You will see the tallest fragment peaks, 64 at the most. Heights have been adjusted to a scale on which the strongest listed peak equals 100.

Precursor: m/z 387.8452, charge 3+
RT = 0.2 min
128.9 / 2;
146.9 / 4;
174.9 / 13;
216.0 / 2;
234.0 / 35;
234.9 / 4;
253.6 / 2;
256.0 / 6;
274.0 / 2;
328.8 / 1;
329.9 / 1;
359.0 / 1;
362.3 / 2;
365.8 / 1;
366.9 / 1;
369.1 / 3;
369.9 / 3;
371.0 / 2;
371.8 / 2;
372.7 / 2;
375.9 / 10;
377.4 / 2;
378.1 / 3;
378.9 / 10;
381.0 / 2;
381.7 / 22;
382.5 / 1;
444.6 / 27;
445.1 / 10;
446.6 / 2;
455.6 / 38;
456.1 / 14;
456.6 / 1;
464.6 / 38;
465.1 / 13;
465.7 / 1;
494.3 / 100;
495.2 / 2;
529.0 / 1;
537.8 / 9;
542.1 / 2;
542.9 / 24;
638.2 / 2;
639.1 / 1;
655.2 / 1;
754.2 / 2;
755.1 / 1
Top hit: SSVIHCDADSK (99%)
Chemical formula: C46H76N14O19S
Explained intensity: 70%
Measured neutral mass: 1160.514 Da
Annotated peaks: 128.9 = y1-H2O | 174.9 = b2 | 216.0 = y2-H2O | 234.0 = y2 | 256.0 = b3-H2O | 274.0 = b3 | 369.1 = b4-H2O | 371.8 = b7++ | 381.7 = parent-H2O+++ | 444.6 = y8++ | 455.6 = b9-H2O++ | 464.6 = b9++ | 494.3 = y9++ | 537.8 = y10++

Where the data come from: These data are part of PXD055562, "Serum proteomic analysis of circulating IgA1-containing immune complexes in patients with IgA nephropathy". The sample was obtained from Homo sapiens. Proteins were cut into peptides with trypsin. Mass spectrometer: LTQ Orbitrap Velos. Fragment tolerance: 0.5 m/z.